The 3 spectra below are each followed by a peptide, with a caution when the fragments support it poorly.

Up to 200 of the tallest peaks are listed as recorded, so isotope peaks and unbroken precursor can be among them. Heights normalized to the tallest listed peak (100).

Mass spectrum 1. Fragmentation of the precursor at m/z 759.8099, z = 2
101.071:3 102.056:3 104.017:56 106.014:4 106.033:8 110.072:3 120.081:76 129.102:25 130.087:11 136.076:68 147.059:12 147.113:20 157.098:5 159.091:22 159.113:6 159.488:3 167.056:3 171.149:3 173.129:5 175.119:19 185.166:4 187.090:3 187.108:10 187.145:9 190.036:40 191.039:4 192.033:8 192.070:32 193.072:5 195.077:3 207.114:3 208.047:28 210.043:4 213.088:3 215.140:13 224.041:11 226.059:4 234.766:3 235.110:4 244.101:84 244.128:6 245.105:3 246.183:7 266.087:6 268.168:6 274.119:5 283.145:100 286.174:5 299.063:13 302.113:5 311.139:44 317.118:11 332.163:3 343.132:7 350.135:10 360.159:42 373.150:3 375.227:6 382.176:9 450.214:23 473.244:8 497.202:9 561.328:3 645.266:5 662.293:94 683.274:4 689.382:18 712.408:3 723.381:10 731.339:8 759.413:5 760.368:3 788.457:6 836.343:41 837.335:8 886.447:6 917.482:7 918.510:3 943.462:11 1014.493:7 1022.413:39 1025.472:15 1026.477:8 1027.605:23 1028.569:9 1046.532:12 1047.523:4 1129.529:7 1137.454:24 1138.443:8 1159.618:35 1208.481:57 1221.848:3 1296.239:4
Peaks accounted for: 120.081 immonium F; 136.076 immonium Y; 159.091 immonium W; 175.119 y1; 207.114 YA-CO internal; 213.088 PD internal; 235.110 YA internal; 274.119 DW-CO internal; 283.145 a2; 302.113 DW internal; 311.139 b2; 350.135 YAD internal; 373.150 ADW internal; 382.176 b3; 450.214 y3; 497.202 b4; 645.266 y5-NH3; 662.293 y5; 683.274 b5; 836.343 y6; 1022.413 y7; 1137.454 y8; 1208.481 y9
Ranking:
1. FYADWC[+71.0371]PDC[+71.0371]TR	fairly high

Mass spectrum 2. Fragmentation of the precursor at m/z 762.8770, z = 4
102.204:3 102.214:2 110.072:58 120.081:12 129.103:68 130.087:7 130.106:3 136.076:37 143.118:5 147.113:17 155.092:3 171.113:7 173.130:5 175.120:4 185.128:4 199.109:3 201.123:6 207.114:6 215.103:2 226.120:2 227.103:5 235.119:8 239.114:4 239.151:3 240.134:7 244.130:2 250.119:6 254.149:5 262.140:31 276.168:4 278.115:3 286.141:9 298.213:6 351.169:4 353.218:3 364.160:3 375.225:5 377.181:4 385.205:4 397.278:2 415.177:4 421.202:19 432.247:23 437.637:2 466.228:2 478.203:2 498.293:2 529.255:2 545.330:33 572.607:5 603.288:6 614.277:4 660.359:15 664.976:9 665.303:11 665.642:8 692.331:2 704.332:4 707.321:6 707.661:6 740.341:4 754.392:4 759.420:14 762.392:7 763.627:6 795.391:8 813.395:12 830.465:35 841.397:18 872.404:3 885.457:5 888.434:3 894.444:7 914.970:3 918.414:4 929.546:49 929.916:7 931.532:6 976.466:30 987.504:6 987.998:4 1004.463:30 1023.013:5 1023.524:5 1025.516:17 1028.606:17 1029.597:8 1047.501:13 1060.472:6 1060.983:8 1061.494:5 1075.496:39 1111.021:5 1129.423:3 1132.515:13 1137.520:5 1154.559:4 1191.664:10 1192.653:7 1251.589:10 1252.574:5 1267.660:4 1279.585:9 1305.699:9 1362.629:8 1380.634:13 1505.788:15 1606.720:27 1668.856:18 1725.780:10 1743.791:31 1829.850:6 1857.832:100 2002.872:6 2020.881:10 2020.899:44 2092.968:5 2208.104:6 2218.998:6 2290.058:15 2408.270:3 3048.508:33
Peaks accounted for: 110.072 immonium H; 120.081 immonium F; 129.103 y1-H2O; 130.087 y1-NH3; 130.106 y1-H2O isotope; 136.076 immonium Y; 143.118 VA-CO internal; 147.113 y1; 171.113 VA internal; 199.109 TP internal; 215.103 VD internal; 227.103 PE internal; 235.119 PH internal; 239.114 HT internal; 244.130 y2-H2O; 250.119 NY-CO internal; 262.140 y2; 278.115 NY internal; 286.141 AVD internal; 351.169 b3-H2O; 364.160 PEH internal; 375.225 y3; 377.181 NYV internal; 421.202 b7 2+; 432.247 y4; 466.228 b4; 478.203 PEHN internal; 529.255 b9-H2O 2+; 545.330 y5; 603.288 b5; 660.359 y6; 704.332 b6; 707.321 b18 3+; 707.661 b18 3+ isotope; 740.341 b19 3+; 759.420 y7; 813.395 a7; 830.465 y8; 841.397 b7; 872.404 b15 2+; 885.457 y16 2+; 929.546 y9; 976.466 a8; 987.504 y18 2+; 987.998 y18 2+ isotope; 1004.463 b8; 1023.013 y19 2+; 1028.606 y10; 1047.501 a9; 1060.472 b18 2+; 1075.496 b9; 1132.515 b10; 1191.664 y11; 1251.589 a11; 1252.574 b22 2+; 1279.585 b11; 1305.699 y12; 1362.629 b12-H2O; 1380.634 b12; 1606.720 b14; 1668.856 y15; 1725.780 b15-H2O; 1743.791 b15; 1857.832 b16; 2002.872 b17-H2O; 2020.899 b17; 2208.104 y20; 2218.998 b19; 2290.058 b20
Ranking:
1. [Gln->pyro-Glu]-QEKPHTHYAGFTPEHNYVVAVDLGIDK	high
Chemical formula: C139H202N36O42
Precursor mass error: +0.4 ppm
Matched intensity: 77%
Backbone bonds with an ion: 22 of 26

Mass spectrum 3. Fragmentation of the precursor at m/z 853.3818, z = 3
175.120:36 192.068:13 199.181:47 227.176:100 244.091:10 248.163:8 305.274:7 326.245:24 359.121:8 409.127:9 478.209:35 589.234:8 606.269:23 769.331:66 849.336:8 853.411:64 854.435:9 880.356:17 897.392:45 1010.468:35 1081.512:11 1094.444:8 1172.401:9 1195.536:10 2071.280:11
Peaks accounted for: 175.120 y1; 199.181 a2; 227.176 b2; 244.091 NE internal; 326.245 b3; 359.121 NED internal; 478.209 y4; 606.269 y5; 769.331 y6; 880.356 y7-NH3; 897.392 y7; 1010.468 y8; 1081.512 y9
Ranking:
1. ILVMNEDGTM[Oxidation]NENALQYQGMDR	low
2. ILVM[Oxidation]NEDGTMNENALQYQGMDR	very low

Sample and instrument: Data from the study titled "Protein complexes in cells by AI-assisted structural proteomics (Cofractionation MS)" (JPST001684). Sample origin: Bacillus subtilis subsp. subtilis str. 168. The digestion used trypsin. Spectra from Q Exactive.